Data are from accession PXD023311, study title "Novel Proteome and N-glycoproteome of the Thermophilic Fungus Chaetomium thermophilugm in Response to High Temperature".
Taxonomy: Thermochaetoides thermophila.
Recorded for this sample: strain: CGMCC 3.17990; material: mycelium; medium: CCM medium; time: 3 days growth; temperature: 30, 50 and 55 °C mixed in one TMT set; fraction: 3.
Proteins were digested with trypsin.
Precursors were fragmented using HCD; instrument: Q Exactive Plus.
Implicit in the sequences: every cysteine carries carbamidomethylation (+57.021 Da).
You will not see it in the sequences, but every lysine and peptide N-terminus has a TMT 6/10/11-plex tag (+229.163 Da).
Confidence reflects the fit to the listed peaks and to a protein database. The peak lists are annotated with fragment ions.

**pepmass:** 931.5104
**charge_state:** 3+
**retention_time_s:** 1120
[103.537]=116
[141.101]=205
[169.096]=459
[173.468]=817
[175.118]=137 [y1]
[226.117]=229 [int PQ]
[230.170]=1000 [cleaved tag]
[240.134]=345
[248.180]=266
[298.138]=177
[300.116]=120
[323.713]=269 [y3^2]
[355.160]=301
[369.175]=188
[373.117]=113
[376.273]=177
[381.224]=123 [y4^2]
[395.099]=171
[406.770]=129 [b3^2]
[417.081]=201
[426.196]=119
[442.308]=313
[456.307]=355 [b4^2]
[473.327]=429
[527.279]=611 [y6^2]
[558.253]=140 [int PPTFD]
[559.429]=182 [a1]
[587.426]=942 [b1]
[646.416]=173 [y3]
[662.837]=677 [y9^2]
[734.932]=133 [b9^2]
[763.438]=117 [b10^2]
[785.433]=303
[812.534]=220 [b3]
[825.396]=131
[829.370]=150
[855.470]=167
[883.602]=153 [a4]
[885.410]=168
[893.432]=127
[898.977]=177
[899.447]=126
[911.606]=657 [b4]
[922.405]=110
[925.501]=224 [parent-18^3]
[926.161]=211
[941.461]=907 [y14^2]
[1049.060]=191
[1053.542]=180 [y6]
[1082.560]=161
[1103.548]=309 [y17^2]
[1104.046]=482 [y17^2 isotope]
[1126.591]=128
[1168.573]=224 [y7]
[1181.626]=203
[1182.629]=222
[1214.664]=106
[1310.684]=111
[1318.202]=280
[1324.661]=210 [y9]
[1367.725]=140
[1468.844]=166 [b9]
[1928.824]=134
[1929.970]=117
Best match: KPQVPPTFDGVDYEDNKR (confident)
PTMs: only the fixed ones
Molecular formula: C117[13C]12H201N28[15N]3O37
Mass error: -0.7 ppm
Matched intensity: 53%
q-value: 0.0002
Protein match: Uncharacterized protein (CTHT_0060200, G0SEZ1)